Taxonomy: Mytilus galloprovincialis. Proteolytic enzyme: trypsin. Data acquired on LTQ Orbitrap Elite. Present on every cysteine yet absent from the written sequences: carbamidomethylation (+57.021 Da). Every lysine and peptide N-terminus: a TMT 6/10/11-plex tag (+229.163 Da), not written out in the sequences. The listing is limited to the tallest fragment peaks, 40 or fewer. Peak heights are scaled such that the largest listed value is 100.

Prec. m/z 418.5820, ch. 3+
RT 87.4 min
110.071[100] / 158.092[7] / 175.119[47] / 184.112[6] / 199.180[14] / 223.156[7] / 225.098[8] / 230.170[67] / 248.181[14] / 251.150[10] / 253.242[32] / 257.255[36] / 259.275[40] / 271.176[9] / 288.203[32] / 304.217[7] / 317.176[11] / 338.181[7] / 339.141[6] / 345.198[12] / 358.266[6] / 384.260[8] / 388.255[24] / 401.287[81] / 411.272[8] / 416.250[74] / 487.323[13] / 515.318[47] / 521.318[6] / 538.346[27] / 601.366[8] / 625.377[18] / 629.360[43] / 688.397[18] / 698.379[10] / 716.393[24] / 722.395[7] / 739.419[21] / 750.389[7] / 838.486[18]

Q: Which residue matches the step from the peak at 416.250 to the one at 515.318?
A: gap=99.068; residue=valine (V); residue mass=99.068

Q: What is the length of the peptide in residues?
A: 8 residues in total.

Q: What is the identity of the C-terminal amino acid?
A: R, that is, arginine.

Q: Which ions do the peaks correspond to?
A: imm(H) = 110.071, y1-NH3 = 158.092, y1 = 175.119, internal-HL-CO = 223.156, internal-SH = 225.098, intact tag = 230.170, internal-HL = 251.150, y2-NH3 = 271.176, y2 = 288.203, internal-SHL = 338.181, internal-NSH = 339.141, y3-NH3 = 384.260, a1 = 388.255, y3 = 401.287, b1 = 416.250, a2 = 487.323, b2 = 515.318, y4-NH3 = 521.318, y4 = 538.346, a3 = 601.366, y5 = 625.377, b3 = 629.360, a4 = 688.397, b4-H2O = 698.379, b4 = 716.393, y6-NH3 = 722.395, y6 = 739.419, y7 = 838.486

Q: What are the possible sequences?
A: WVNSHLIR (0.99)

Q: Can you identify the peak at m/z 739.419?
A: For m/z 739.419, the assignment is y6: the last 6 residues (NSHLIR), charge 1+.

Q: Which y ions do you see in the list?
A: y1, y2, y3, y4, y5, y6 and y7.

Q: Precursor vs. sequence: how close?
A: The computed m/z is 418.5821; the error is therefore -0.1 ppm.

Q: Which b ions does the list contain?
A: b1, b2, b3 and b4.